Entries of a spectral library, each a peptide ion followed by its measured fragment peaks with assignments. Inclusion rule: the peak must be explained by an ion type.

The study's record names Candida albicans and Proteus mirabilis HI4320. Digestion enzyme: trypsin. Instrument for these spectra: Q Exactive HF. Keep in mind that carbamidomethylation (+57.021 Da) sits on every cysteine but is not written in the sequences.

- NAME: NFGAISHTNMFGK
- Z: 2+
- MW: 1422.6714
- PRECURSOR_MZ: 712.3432
#Product m/z;I;Ion
120.081;100;imm F
129.103;49;y1-H2O
130.086;27;y1-NH3
147.113;34;y1
187.108;8;y2-NH3
204.135;24;y2
234.123;61;a2
242.149;18;int GAI
245.092;15;b2-NH3
262.120;42;b2
302.115;10;b3-NH3
319.139;41;b3
351.205;17;y3
390.176;9;b4
596.293;11;y5
697.335;13;y6
834.391;15;y7
921.424;15;y8
1162.588;10;y11
How sure: near certain